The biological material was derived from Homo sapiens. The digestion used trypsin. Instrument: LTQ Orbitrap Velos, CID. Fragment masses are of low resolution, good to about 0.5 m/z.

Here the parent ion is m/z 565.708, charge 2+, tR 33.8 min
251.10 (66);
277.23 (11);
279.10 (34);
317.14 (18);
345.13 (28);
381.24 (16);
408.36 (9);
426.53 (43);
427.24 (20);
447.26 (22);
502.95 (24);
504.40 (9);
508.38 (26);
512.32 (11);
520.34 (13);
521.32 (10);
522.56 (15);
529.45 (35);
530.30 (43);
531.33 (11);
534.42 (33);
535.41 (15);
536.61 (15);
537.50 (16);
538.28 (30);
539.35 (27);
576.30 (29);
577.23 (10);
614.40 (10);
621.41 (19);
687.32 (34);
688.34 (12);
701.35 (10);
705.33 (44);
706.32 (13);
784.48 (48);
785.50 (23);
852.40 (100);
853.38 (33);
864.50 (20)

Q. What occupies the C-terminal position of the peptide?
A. Lysine, written K.

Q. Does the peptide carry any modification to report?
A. Yes, it carries phosphorylation on Y6.

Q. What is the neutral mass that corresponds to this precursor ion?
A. In daltons, 1129.401, from (m/z − 1.00728) × 2.

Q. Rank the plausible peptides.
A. DYFEEY(ph)GK - 99%

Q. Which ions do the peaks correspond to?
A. 251.10 is a2, 279.10 is b2, 447.26 is y3, 508.38 is y7^2, 576.30 is y4, 577.23 is y4 M+1, 705.33 is y5, 706.32 is y5 M+1, 852.40 is y6, 853.38 is y6 M+1